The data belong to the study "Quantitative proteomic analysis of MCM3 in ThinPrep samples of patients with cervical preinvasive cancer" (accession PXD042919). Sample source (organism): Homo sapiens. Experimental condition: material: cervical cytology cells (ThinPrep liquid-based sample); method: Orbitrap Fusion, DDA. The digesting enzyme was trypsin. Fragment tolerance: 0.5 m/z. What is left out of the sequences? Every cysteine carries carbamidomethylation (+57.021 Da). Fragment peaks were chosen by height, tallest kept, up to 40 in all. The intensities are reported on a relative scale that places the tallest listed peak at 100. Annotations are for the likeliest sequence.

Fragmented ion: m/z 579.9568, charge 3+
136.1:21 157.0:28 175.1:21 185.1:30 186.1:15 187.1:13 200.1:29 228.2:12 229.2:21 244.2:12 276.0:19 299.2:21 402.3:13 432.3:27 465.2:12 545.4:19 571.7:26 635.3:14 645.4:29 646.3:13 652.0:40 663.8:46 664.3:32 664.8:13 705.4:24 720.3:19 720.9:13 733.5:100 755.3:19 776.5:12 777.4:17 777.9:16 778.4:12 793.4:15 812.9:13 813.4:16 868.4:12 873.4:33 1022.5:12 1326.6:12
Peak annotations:
ion	m/z
y1	175.1
y3	465.2
y6	793.4
y8	1022.5
y10++	635.3
y11	1326.6
y11++	663.8
y12++	720.3
y13++	777.4
y14++	812.9
b2	185.1
b3	299.2
y6-NH3	776.5
b11-H2O++	571.7
a2 or y1-H2O	157.0
Plausible peptides:
1. IANLGSCNDSKLE(me)FR (confidence 85%)
2. anything else (confidence 15%)
Chemical formula: C73H120N22O25S
Precursor error: -1.7 ppm
Matched intensity: 34%
Bonds covered: 9 of 14
Protein: Protein S100-A14 (S100A14, Q9HCY8)
Position in protein: 68-82
Protein's organism: Homo sapiens
Precursor neutral mass: 1736.849 Da
Order not shown by the fragments: S6-C7, N8-D9, S10-L12, E13-F14